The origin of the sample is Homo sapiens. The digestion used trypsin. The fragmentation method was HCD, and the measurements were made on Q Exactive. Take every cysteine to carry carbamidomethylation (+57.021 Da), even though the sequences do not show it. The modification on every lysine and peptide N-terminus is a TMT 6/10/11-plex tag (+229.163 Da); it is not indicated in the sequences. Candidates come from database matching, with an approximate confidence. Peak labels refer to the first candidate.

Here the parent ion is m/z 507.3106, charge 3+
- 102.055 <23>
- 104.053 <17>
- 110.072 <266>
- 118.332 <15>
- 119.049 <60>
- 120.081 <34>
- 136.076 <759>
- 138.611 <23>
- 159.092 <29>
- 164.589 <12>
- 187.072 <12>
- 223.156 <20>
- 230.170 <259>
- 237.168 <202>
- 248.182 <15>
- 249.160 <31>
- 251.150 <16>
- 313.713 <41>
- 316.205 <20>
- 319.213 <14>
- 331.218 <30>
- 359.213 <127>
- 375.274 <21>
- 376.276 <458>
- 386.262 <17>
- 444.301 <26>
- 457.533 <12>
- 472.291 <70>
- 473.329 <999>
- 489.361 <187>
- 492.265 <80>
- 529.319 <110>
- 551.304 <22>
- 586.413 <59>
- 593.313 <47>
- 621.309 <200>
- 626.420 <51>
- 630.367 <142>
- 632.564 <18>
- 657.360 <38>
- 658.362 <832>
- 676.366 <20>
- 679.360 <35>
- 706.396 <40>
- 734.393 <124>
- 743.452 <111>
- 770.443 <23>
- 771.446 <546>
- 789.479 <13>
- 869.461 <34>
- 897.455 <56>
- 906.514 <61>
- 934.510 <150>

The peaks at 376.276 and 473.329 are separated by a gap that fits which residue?
Gap: 97.053 | Match: proline (P) | Residue mass: 97.053

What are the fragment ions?
102.055 (Imm-E), 136.076 (Imm-Y), 187.072 (internal GE), 230.170 (tag ion), 237.168 (y2 2+), 331.218 (a1), 359.213 (b1), 376.276 (y1), 444.301 (a2), 473.329 (y2), 529.319 (b3), 586.413 (y3), 630.367 (a4), 658.362 (b4), 743.452 (a5), 771.446 (b5), 906.514 (a6), 934.510 (b6)

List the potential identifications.
EIGELYLPK
P(correct): 0.99
Probable co-eluting peptide: FDELYHLK, 3+, precursor 508.29. Ions: 489.361 (y2), 492.265 (b2), 621.309 (b3), 626.420 (y3), 734.393 (b4), 789.479 (y4), 897.455 (b5)